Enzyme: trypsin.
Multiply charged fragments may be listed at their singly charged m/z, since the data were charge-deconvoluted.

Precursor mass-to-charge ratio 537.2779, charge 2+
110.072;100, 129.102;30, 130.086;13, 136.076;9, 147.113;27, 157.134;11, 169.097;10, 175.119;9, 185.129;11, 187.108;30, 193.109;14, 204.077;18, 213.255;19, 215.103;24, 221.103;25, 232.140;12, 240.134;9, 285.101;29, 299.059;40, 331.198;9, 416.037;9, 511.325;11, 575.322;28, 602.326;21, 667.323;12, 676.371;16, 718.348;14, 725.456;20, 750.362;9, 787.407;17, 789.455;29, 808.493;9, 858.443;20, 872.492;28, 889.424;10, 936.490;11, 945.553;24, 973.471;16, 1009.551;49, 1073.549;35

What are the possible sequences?
- HM(+15.99)ITPAM(+15.99)IK 99%

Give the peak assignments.
110.072: immonium H
1073.549: p
129.102: y1-H2O
789.455: y7
285.101: b2
872.492: y8-CH4SO
575.322: y5
147.113: y1
221.103: b2-CH4SO
725.456: y7-CH4SO
676.371: y6
130.086: y1-NH3
667.323: b6
511.325: y5-CH4SO
936.490: y8
750.362: b7-CH4SO

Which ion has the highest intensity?
The ion immonium H accounts for m/z 110.072: the immonium ion of histidine.

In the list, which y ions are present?
y1, y5, y6, y7 and y8.